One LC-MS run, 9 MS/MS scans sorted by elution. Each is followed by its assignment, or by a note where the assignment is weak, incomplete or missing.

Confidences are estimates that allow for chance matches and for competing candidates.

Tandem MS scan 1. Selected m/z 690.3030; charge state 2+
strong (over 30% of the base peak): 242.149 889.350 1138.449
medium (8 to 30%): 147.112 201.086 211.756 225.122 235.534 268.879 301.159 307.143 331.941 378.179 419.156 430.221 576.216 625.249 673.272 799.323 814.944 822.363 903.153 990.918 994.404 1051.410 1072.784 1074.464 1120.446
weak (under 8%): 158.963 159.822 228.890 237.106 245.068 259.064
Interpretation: LQSGGDGHDIAC(+57.02)K with a sodium ion in place of a proton (+21.982 Da); the site is not settled
How sure: strong
Protein: PhnA protein (B9G79_06050, A0A1Z3N6T4)
Organism: Bdellovibrio bacteriovorus
Annotation:
* 147.112 = y1
* 225.122 = b2-NH3
* 242.149 = b2
* 307.143 = y2
* 378.179 = y3
* 625.249 = y12-NH3++
* 822.363 = y7
* 889.350 = b9
* 994.404 = y9
* 1051.410 = y10
* 1120.446 = y11-H2O
* 1138.449 = y11

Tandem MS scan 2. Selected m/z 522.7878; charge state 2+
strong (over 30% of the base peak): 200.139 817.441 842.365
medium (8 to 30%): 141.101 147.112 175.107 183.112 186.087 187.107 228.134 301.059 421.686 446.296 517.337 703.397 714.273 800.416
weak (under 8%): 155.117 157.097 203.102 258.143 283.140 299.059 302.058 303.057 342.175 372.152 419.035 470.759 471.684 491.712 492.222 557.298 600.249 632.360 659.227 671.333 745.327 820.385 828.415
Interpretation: NINADAK(+58.01)LK
How sure: moderate
Annotation:
* 147.112 = y1
* 186.087 = int. NA
* 200.139 = a2
* 228.134 = b2
* 258.143 = int. AK(+58.01)
* 342.175 = b3
* 372.152 = int. NADA
* 446.296 = y3
* 517.337 = y4
* 632.360 = y5
* 703.397 = y6
* 800.416 = y7-NH3
* 817.441 = y7

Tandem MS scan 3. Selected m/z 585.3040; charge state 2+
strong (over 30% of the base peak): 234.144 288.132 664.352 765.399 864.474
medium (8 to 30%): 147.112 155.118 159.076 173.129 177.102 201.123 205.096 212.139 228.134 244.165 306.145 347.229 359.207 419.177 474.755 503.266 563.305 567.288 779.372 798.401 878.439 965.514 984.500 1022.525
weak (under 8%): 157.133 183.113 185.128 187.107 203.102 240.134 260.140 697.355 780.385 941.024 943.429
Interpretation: FGTVTTTDISK
How sure: very strong
Monoisotopic mass: 1168.5976 Da
Bond coverage: 9 of 10
Protein: Large ribosomal subunit protein bL9 (rplI, Q6MRP1)
Organism: Bdellovibrio bacteriovorus
Annotation:
* 147.112 = y1
* 159.076 = int. GT
* 173.129 = int. TV-CO
* 177.102 = a2
* 183.113 = int. TV-H2O
* 201.123 = int. TV
* 203.102 = int. TT
* 205.096 = b2
* 234.144 = y2
* 288.132 = b3-H2O
* 306.145 = b3
* 347.229 = y3
* 419.177 = int. TTTD
* 503.266 = y10-NH3++
* 563.305 = y5
* 664.352 = y6
* 765.399 = y7
* 864.474 = y8
* 965.514 = y9
* 1022.525 = y10

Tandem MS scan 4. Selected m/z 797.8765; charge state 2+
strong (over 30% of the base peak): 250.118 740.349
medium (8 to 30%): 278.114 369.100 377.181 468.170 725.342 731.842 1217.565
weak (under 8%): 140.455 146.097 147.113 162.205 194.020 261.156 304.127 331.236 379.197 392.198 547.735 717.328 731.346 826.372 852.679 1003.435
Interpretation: NYVTLDHMEVMNK at M+1
How sure: very strong
Monoisotopic mass: 1592.7327 Da
Bond coverage: 7 of 12
Annotation:
* 147.113 = y1
* 250.118 = a2
* 261.156 = y2
* 278.114 = b2
* 377.181 = b3
* 392.198 = y3
* 731.346 = y12-H2O++
* 731.842 = y12-NH3++
* 740.349 = y12++
* 826.372 = b7-NH3
* 1003.435 = y8
* 1217.565 = y10

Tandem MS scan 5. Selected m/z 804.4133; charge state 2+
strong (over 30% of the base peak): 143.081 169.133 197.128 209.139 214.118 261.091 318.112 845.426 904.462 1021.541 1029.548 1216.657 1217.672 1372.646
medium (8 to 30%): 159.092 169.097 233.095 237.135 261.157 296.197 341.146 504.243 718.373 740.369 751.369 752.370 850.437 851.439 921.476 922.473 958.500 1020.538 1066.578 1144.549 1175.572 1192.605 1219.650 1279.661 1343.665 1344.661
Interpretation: MEGAPVVAVMTDASVK at M+3
How sure: strong
Monoisotopic mass: 1603.7950 Da
Bond coverage: 7 of 15
Protein: Transporter (B9G79_04070, A0A1Z3N5N6)
Organism: Bdellovibrio bacteriovorus
Annotation:
* 233.095 = a2
* 261.091 = b2
* 296.197 = int. PVV
* 318.112 = b3
* 751.369 = y7
* 752.370 = y7 isotope
* 850.437 = y8
* 851.439 = y8 isotope
* 921.476 = y9
* 922.473 = y9 isotope
* 1020.538 = y10
* 1021.541 = y10 isotope
* 1216.657 = y12

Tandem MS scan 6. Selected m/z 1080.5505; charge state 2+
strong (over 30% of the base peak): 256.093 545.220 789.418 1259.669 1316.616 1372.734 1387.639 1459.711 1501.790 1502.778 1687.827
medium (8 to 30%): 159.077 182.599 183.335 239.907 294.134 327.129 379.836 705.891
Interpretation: DASAEAIEIDLNKPMAETLK at M+1
How sure: strong
Monoisotopic mass: 2158.0828 Da
Bond coverage: 4 of 19
Protein: Fumarate hydratase class I (fumB, Q6ML67)
Organism: Bdellovibrio bacteriovorus
Annotation:
* 159.077 = a2
* 256.093 = b3-H2O
* 327.129 = b4-H2O
* 545.220 = b6
* 789.418 = y7
* 1259.669 = y11
* 1501.790 = y13

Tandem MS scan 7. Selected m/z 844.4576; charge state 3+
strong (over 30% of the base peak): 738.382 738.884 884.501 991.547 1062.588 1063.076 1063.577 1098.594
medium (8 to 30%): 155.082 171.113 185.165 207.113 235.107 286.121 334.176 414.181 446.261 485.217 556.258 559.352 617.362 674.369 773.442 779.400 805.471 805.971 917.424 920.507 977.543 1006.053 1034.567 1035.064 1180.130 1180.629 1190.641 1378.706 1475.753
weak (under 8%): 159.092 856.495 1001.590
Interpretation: VAYAGGGWGTPVLLADRVEELSLR at M+2
How sure: strong
Monoisotopic mass: 2528.3387 Da
Bond coverage: 10 of 23
Protein: Prepilin-type N-terminal cleavage/methylation domain-containing protein (Bd2210, Q6ML13)
Organism: Bdellovibrio bacteriovorus
Annotation:
* 159.092 = Imm-W
* 171.113 = b2
* 334.176 = b3
* 617.362 = y5
* 805.471 = y14++
* 805.971 = y14++ isotope
* 884.501 = y16++
* 977.543 = y17++
* 1001.590 = y8
* 1006.053 = y18++
* 1034.567 = y19++
* 1035.064 = y19++ isotope
* 1063.076 = y20++
* 1063.577 = y20++ isotope
* 1098.594 = y21++
* 1180.130 = y22++
* 1180.629 = y22++ isotope

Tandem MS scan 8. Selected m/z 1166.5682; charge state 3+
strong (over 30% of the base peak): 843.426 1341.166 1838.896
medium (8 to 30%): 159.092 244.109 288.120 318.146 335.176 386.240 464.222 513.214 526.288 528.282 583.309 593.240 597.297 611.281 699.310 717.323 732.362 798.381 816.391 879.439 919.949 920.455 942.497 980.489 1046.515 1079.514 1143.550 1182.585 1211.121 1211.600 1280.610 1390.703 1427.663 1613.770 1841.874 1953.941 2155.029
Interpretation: GWSEASVVPYGPLSLDPGASVFHYGQALFEGMK at M+1
How sure: strong
Monoisotopic mass: 3495.6809 Da
Bond coverage: 15 of 32
Protein: branched-chain-amino-acid transaminase (B9G79_13015, A0A1Z3NAC8)
Organism: Bdellovibrio bacteriovorus
Annotation:
* 159.092 = Imm-W
* 244.109 = b2
* 288.120 = int. SEA
* 318.146 = y3-NH3
* 335.176 = y3
* 464.222 = y4
* 513.214 = b5-H2O
* 526.288 = int. PLSLD
* 528.282 = int. PYGPL
* 611.281 = y5
* 699.310 = b7-H2O
* 717.323 = b7
* 798.381 = b8-H2O
* 816.391 = b8
* 919.949 = y17++
* 920.455 = y17++ isotope
* 980.489 = y9
* 1143.550 = y10
* 1182.585 = y22++
* 1211.121 = y23++
* 1280.610 = y11
* 1341.166 = y25++
* 1390.703 = y26++
* 1427.663 = y12
* 1613.770 = y14
* 1838.896 = y17
* 1953.941 = y18

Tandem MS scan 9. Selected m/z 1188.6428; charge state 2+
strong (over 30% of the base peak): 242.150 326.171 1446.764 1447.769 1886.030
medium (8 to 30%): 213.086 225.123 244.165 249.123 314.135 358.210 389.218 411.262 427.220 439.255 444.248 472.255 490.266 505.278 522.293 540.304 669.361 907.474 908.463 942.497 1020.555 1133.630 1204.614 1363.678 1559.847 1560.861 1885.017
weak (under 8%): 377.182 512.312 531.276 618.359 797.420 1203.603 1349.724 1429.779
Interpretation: IQFTPDLLPTDLIGTMIFNPK at M+2
How sure: very strong
Monoisotopic mass: 2373.2654 Da
Bond coverage: 13 of 20
Annotation:
* 213.086 = int. PD
* 225.123 = b2-NH3
* 242.150 = b2
* 244.165 = y2
* 249.123 = int. FT
* 314.135 = int. TPD
* 326.171 = int. PDL
* 358.210 = y3
* 377.182 = int. QFT
* 389.218 = b3
* 427.220 = int. TPDL
* 439.255 = int. PDLL
* 472.255 = b4-H2O
* 490.266 = b4
* 505.278 = y4
* 540.304 = int. PTDLI
* 618.359 = y5
* 797.420 = b7-H2O
* 907.474 = y8
* 1020.555 = y9
* 1133.630 = y10
* 1349.724 = y12
* 1446.764 = y13
* 1447.769 = y13 isotope
* 1559.847 = y14
* 1560.861 = y14 isotope
* 1885.017 = y17
* 1886.030 = y17 isotope

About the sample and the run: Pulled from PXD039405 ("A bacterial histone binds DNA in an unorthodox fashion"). The proteins were cleaved with trypsin. The fragments were produced by HCD.